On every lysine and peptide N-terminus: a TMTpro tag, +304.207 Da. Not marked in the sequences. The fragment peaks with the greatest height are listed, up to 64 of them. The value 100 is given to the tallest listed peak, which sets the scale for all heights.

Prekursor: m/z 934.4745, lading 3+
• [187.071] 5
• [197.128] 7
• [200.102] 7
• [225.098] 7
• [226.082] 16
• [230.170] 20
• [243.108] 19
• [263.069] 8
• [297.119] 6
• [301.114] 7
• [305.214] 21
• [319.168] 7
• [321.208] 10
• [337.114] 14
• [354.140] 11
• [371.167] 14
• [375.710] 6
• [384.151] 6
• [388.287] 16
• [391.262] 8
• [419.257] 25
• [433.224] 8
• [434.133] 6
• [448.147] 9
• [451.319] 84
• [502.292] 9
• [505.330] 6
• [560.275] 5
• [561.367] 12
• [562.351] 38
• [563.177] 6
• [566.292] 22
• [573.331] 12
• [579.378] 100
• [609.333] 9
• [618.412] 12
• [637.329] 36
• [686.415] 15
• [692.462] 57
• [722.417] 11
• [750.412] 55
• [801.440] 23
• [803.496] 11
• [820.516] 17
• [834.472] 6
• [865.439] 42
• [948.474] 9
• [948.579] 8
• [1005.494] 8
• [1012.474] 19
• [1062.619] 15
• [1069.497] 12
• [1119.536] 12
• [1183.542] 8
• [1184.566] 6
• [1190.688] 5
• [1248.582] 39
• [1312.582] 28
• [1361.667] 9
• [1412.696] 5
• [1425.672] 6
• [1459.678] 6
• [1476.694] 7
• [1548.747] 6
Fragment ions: 187.071 = internal DA | 200.102 = internal AQ | 243.108 = internal QN | 263.069 = internal DM[Oxidation] | 301.114 = internal GNE | 305.214 = tag ion | 371.167 = internal QNQ | 391.262 = a1 | 419.257 = b1 | 434.133 = internal DM[Oxidation]GN | 448.147 = internal M[Oxidation]GNE | 451.319 = y1 | 502.292 = b2-CH4SO | 561.367 = y2-H2O | 562.351 = y2-NH3 | 566.292 = b2 | 573.331 = b3-CH4SO | 579.378 = y2 | 609.333 = a3 | 637.329 = b3 | 686.415 = b4-CH4SO | 692.462 = y3 | 722.417 = a4 | 750.412 = b4 | 801.440 = b5-CH4SO | 803.496 = y4-NH3 | 820.516 = y4 | 865.439 = b5 | 948.474 = b6-CH4SO | 948.579 = y5 | 1005.494 = b7-CH4SO | 1012.474 = b6 | 1062.619 = y6 | 1069.497 = b7 | 1119.536 = b8-CH4SO | 1183.542 = b8 | 1190.688 = y7 | 1248.582 = b9-CH4SO | 1312.582 = b9 | 1361.667 = b10-CH4SO | 1425.672 = b10 | 1476.694 = b11-CH4SO
Best match: NM[Oxidation]ALDM[Oxidation]GNEIDAQNQQIQK, probability 0.99
Formula: C103[13C]14H195N29[15N]4O41S2
Cleavages seen: 17 of 18
From protein: Synaptosomal-associated protein 23 (Snap23, O09044)
Protein's organism: Mus musculus
Measured neutral mass: 2800.402 Da

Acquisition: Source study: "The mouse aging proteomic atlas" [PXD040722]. Taxon: Mus musculus. Proteins were subjected to digestion with trypsin. The instrument was Orbitrap Fusion Lumos.